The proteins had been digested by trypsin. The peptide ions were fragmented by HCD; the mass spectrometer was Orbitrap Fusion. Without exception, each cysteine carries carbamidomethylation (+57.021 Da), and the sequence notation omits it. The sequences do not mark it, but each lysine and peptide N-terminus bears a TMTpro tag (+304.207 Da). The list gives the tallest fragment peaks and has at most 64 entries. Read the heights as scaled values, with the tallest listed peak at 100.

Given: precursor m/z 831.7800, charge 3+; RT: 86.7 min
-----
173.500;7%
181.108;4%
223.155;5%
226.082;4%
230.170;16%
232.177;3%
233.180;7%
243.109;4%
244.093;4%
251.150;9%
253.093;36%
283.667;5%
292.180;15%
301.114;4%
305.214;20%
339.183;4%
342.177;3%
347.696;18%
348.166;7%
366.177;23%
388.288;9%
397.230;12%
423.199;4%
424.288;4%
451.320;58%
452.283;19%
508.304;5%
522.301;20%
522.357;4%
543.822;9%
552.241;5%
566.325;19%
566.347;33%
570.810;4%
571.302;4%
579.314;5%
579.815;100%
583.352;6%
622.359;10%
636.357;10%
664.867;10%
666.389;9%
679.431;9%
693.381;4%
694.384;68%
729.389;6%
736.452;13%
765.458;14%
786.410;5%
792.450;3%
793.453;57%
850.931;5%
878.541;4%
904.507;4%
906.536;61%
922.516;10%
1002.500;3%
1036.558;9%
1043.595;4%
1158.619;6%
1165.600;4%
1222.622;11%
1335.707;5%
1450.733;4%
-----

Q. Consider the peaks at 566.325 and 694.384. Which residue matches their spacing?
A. The match is glutamine (Q): gap 128.059, residue mass 128.059.

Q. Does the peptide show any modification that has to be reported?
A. None to report.

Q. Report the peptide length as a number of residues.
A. 17 residues long.

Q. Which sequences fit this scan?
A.
- FNQVLHDIGENEGGIDK: firm

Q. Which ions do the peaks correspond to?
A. int LH-CO at 223.155; int EN-H2O at 226.082; int NQ at 243.109; int EN at 244.093; int LH at 251.150; int HD at 253.093; int GEN at 301.114; intact tag at 305.214; int NQV at 342.177; int LHD at 366.177; int HDIG at 423.199; a1+ at 424.288; y1+ at 451.320; b1+ at 452.283; b6++ at 522.301; b2+ at 566.325; y2+ at 566.347; b7-H2O++ at 570.810; b7-NH3++ at 571.302; b7++ at 579.815; b8++ at 636.357; b9++ at 664.867; a3+ at 666.389; y3+ at 679.431; b3+ at 694.384; b10++ at 729.389; y4+ at 736.452; a4+ at 765.458; b11++ at 786.410; b4+ at 793.453; b12++ at 850.931; a5+ at 878.541; y6-H2O+ at 904.507; b5+ at 906.536; y6+ at 922.516; y7+ at 1036.558; b6+ at 1043.595; b7+ at 1158.619; y8+ at 1165.600; y9+ at 1222.622; y10+ at 1335.707; y11+ at 1450.733

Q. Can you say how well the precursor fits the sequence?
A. Since the calculated m/z is 831.7792, the error works out to +1.0 ppm.

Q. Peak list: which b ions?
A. b1, b2, b3, b4, b5, b6, b7, b8, b9, b10, b11 and b12.

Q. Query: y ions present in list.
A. y1, y2, y3, y4, y6, y7, y8, y9, y10 and y11.

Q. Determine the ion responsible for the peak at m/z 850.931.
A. m/z 850.931 is due to b12++, that is, the first 12 residues (FNQVLHDIGENE), charge 2+.